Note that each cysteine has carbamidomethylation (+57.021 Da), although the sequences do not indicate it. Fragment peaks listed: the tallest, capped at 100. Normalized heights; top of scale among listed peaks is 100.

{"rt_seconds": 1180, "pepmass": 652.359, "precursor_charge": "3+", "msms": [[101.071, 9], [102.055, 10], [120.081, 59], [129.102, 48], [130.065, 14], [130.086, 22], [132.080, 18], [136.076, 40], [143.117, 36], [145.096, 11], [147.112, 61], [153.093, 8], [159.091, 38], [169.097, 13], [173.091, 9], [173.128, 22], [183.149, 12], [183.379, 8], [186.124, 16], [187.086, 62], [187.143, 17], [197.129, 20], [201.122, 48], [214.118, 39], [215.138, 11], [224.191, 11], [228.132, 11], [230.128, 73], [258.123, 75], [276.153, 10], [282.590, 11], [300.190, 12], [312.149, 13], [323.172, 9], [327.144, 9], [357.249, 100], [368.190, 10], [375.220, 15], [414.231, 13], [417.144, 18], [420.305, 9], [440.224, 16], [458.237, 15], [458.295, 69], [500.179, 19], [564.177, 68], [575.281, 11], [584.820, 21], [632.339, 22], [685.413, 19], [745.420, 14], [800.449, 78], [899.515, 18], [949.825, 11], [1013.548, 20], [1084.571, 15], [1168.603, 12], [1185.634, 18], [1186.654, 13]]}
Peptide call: AWSLVNVTANVDQVTPIK
Match probability: 0.99
Modifications: none
Formula: C88H143N23O27
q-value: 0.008
Ion assignments:
m/z 101.071: imm Q
m/z 129.102: y1-H2O
m/z 130.086: y1-NH3
m/z 145.096: internal TA-CO
m/z 147.112: y1
m/z 159.091: imm W
m/z 173.091: internal TA
m/z 173.128: internal SL-CO
m/z 186.124: internal VN-CO
m/z 201.122: internal SL
m/z 214.118: internal VN
m/z 228.132: internal QV
m/z 230.128: a2
m/z 258.123: b2
m/z 300.190: internal SLV
m/z 327.144: b3-H2O
m/z 357.249: y3
m/z 414.231: internal SLVN
m/z 440.224: b4-H2O
m/z 458.237: b4
m/z 458.295: y4
m/z 584.820: y11-NH3^2
m/z 685.413: y6
m/z 800.449: y7
m/z 899.515: y8
m/z 1013.548: y9
m/z 1168.603: y11-NH3
m/z 1185.634: y11

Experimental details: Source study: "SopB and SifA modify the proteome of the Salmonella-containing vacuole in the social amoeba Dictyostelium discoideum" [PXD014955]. The study's record names Dictyostelium discoideum and Salmonella enterica subsp. enterica serovar Typhimurium str. 14028S. Experimental condition: fraction: gel slice 7. The sample was digested using trypsin. Spectra were recorded on Q Exactive using HCD fragmentation.